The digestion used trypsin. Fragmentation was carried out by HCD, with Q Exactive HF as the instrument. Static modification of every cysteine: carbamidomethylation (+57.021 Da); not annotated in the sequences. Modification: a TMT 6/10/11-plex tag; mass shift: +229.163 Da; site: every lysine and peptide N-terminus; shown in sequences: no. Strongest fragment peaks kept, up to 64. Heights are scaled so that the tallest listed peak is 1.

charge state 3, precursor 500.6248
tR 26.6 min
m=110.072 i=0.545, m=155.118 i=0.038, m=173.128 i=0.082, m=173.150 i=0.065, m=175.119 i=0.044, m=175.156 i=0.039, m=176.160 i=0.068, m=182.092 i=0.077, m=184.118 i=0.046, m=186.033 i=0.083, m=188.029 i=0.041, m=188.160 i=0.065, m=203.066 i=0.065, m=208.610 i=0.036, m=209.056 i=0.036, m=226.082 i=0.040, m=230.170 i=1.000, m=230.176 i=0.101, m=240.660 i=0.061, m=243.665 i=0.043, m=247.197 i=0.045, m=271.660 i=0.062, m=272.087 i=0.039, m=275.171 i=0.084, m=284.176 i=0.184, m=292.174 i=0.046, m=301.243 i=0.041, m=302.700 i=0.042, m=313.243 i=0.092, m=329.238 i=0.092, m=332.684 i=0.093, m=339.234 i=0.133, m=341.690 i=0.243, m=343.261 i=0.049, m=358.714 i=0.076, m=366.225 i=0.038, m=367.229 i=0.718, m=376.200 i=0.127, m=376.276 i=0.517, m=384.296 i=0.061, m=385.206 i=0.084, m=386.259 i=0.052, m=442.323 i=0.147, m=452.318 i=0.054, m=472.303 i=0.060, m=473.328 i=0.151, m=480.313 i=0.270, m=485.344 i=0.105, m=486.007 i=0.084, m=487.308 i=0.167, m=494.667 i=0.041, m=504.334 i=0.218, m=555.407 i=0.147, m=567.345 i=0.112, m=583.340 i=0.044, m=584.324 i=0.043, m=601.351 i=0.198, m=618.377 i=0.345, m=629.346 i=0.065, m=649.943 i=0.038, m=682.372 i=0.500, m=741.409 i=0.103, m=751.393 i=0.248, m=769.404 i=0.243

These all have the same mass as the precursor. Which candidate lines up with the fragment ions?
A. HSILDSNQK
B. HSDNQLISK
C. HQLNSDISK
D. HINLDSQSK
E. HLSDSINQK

Answer: E
The b and y ion matches total 7 for A, 3 for B, 3 for C, 5 for D and 13 for E.

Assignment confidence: 0.99
Fragment annotation:
376.276 y1
504.334 y2
618.377 y3
367.229 b1
184.118 b1++
480.313 b2
240.660 b2++
567.345 b3
284.176 b3++
682.372 b4
341.690 b4++
769.404 b5
385.206 b5++
487.308 y2-NH3
601.351 y3-NH3
275.171 b3-H2O++
332.684 b4-H2O++
751.393 b5-H2O
376.200 b5-H2O++
339.234 a1
452.318 a2
741.409 a5
203.066 int(SD)
110.072 imm(H)
230.170 whole tag